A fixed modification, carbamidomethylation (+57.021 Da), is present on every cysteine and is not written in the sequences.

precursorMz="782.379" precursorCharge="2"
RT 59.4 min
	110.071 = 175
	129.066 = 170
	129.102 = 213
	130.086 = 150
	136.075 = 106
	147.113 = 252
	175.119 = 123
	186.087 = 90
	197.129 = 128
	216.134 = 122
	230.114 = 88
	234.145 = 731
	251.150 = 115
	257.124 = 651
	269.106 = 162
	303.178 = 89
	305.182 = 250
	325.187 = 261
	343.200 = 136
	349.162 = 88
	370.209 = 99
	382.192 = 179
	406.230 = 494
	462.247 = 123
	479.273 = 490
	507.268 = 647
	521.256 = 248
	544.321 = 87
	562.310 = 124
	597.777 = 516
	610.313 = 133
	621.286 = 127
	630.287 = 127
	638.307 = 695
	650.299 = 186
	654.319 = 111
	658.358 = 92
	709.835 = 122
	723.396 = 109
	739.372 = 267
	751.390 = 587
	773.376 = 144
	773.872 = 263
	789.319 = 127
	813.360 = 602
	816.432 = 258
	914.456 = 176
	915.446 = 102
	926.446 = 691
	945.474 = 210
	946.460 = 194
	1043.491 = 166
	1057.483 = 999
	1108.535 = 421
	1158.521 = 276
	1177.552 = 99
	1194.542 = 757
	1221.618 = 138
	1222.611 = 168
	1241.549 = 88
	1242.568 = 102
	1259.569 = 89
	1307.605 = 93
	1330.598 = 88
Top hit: AGQLHMIYEDTASK (99%)
Modifications: none
Intensity explained: 78%
Bonds covered: 12 of 13
Measured neutral mass: 1562.743 Da
Residues the ladder does not order: A1-G2
Assignments:
ion	m/z
y9	1057.483
y10	1194.542
y2	234.145
b6	638.307
y8	926.446
b3	257.124
b5	507.268
y7	813.360
b7	751.390
y10(2+)	597.777
y4	406.230
a5	479.273
b10	1158.521
prec-18(2+) iso1	773.872
y1	147.113
y3	305.182
y5	521.256
y1-18	129.102
y6	650.299
int. LHM	382.192
b8	914.456
imm. H	110.071
b2	129.066
b9	1043.491
int. HM	269.106
y1-17	130.086
prec-18(2+)	773.376
a6	610.313
b11(2+)	630.287
b6-17	621.286
y12-17(2+)	709.835
y2-18	216.134
int. LH	251.150
y11(2+)	654.319
a7	723.396
imm. Y	136.075
b4	370.209
int. GQ	186.087
b11	1259.569
b12	1330.598
b11-18	1241.549

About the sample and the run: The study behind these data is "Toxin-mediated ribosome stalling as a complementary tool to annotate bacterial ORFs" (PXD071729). Organism of origin: Mycobacterium tuberculosis H37Rv. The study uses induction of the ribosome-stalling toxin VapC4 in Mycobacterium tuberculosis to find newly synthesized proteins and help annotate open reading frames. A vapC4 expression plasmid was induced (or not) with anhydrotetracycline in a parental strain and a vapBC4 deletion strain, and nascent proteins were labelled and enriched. Peptides were generated by digestion with trypsin. MS instrument: Orbitrap Eclipse.